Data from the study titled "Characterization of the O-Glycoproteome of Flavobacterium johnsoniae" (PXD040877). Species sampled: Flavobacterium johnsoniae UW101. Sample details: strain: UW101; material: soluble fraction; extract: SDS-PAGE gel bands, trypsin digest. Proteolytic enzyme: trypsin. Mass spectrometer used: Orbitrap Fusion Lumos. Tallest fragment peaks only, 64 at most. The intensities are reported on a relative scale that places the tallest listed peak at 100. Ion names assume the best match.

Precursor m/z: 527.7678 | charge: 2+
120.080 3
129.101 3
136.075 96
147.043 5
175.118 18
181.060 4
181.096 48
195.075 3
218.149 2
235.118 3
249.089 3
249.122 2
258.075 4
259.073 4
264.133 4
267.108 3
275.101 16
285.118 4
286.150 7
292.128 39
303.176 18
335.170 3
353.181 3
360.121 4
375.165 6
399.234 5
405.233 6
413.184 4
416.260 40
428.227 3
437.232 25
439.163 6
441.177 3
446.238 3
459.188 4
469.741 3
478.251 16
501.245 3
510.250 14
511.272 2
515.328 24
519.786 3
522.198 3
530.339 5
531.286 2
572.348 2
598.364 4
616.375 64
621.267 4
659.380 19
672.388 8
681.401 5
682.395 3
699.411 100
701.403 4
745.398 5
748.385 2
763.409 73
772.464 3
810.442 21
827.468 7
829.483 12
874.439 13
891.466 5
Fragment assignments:
175.118 → y1
303.176 → y2
416.260 → y3
515.328 → y4
616.375 → y5
763.409 → y6
891.466 → y7
446.238 → y7++
292.128 → b2
439.163 → b3
286.150 → y2-NH3
399.234 → y3-NH3
598.364 → y5-H2O
699.411 → y6-CH4SO
745.398 → y6-H2O
827.468 → y7-CH4SO
874.439 → y7-NH3
437.232 → y7-H2O++
275.101 → b2-NH3
375.165 → b3-CH4SO
522.198 → b4-H2O
621.267 → b5-H2O
264.133 → a2
249.089 → int. M(ox)T
136.075 → Imm-Y
Assignment: YQM(ox)TVIQR (very high, 99%)
Mass error: -6.3 ppm
Explained intensity: 70%
Taxon: Flavobacterium johnsoniae
Measured neutral mass: 1053.521 Da
Order taken from the database: none